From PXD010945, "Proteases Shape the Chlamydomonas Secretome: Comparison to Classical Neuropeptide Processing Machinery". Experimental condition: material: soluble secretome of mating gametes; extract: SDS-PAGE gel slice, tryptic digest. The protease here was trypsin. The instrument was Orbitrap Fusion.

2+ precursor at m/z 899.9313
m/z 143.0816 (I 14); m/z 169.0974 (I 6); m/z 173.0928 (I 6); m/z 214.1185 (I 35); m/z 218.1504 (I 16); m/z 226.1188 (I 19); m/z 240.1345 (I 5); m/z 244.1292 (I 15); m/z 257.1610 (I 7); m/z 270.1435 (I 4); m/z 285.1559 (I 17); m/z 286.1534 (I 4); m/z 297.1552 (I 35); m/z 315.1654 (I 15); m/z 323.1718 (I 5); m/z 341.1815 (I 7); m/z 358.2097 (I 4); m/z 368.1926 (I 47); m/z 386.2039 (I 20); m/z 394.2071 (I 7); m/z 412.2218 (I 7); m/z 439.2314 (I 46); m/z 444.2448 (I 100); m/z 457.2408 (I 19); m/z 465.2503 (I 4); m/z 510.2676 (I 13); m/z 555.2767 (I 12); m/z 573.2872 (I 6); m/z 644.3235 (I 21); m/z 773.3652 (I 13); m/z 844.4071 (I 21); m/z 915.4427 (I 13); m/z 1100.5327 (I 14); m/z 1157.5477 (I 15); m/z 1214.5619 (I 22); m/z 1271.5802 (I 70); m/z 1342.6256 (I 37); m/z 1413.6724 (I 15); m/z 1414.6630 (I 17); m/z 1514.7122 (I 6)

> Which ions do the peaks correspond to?
y2 (218.1504), y4 (444.2448), y5 (573.2872), y6 (644.3235), y7 (773.3652), y8 (844.4071), y9 (915.4427), y12 (1100.5327), y13 (1157.5477), y14 (1214.5619), y15 (1271.5802), y16 (1342.6256), y17 (1413.6724), y18 (1514.7122), b2 (143.0816), b3 (214.1185), b4 (285.1559), b5 (386.2039), b6 (457.2408), y5-H2O (555.2767), b5-H2O (368.1926), b6-H2O (439.2314), b7-H2O (510.2676), a4 (257.1610), a5 (358.2097), AT internal (173.0928), AAT-H2O internal (226.1188), AAT internal (244.1292), AAAT internal (315.1654)

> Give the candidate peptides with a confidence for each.
AAAATAAGGGGGAAAEAEPEAK, high

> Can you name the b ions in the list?
b2, b3, b4, b5 and b6.

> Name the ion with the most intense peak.
The identity of the m/z 444.2448 peak is y4: the last 4 residues (PEAK), charge 1+.

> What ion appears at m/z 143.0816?
The identity of the m/z 143.0816 peak is b2: the first 2 residues (AA), charge 1+.